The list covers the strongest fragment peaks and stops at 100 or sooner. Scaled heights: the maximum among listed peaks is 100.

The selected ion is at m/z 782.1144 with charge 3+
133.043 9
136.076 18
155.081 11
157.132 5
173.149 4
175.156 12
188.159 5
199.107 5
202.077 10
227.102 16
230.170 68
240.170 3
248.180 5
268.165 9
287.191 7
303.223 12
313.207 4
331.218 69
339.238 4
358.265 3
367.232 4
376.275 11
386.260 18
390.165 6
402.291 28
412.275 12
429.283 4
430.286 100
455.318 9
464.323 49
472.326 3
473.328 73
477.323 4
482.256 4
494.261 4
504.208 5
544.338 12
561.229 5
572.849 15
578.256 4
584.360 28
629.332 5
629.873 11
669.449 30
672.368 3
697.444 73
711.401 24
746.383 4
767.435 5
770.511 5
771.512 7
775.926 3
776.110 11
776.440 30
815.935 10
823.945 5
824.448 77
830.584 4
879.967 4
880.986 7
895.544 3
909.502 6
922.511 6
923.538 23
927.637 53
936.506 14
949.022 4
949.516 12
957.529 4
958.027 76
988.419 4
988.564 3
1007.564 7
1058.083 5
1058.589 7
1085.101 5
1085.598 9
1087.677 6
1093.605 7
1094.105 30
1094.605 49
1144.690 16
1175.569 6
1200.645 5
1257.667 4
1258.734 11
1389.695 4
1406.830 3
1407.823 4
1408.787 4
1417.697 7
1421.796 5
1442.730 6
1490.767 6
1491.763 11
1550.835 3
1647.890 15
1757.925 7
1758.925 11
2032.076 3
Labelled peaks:
m/z 376.275: y1 +K(+229.16)
m/z 473.328: y2 +P
m/z 830.584: y3 +K(+229.16)
m/z 927.637: y4 +P
m/z 464.323: y4++
m/z 1087.677: y5 +C(+57.02)
m/z 544.338: y5++
m/z 1144.690: y6 +G
m/z 572.849: y6++
m/z 1258.734: y7 +N
m/z 629.873: y7++
m/z 1421.796: y8 +Y
m/z 711.401: y8++
m/z 1550.835: y9 +E
m/z 775.926: y9++
m/z 1647.890: y10 +P
m/z 824.448: y10++
m/z 880.986: y11++ +L
m/z 909.502: y12++ +G
m/z 958.027: y13++ +P
m/z 1007.564: y14++ +V
m/z 331.218: b1 +(+229.16)-T
m/z 430.286: b2 +V
m/z 584.360: b4 +PG
m/z 697.444: b5 +L
m/z 923.538: b7 +PE
m/z 1200.645: b9 +YN
m/z 1257.667: b10 +G
m/z 1417.697: b11 +C(+57.02)
m/z 936.506: b13++ +PK(+229.16)
m/z 358.265: y1-H2O
m/z 455.318: y2-H2O
m/z 815.935: y10-NH3++
m/z 949.022: y13-H2O++
m/z 949.516: y13-NH3++
m/z 412.275: b2-H2O
m/z 303.223: a1
m/z 402.291: a2
m/z 669.449: a5
m/z 895.544: a7
m/z 1389.695: a11
m/z 776.110: precursor-H2O+++
m/z 776.440: precursor-NH3+++
m/z 155.081: internal PG
m/z 199.107: internal PE-CO
m/z 227.102: internal PE
m/z 268.165: internal PGL
m/z 367.232: internal VPGL
m/z 390.165: internal PEY
m/z 494.261: internal PGLPE
m/z 504.208: internal PEYN
m/z 561.229: internal PEYNG
m/z 672.368: internal GC(+57.02)PK(+229.16)
m/z 133.043: immonium C(cam)
m/z 136.076: immonium Y
m/z 230.170: cleaved tag
Suggested sequence: (+229.16)-TVPGLPEYNGC(+57.02)PK(+229.16)PK(+229.16), 99%
Mods: a TMT 6/10/11-plex tag on the N-terminus, carbamidomethylation on C11, a TMT 6/10/11-plex tag on K13 and a TMT 6/10/11-plex tag on K15
Precursor mass error: -0.7 ppm
Bonds covered: 14 of 14
Peptide ends: one end was not made by the enzyme
Order taken from the database: none

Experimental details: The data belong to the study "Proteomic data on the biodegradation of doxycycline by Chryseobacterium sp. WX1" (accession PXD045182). The sample derives from Chryseobacterium sp. P567. Protein cleavage by trypsin. Spectra from Orbitrap Exploris 480, fragmentation method HCD.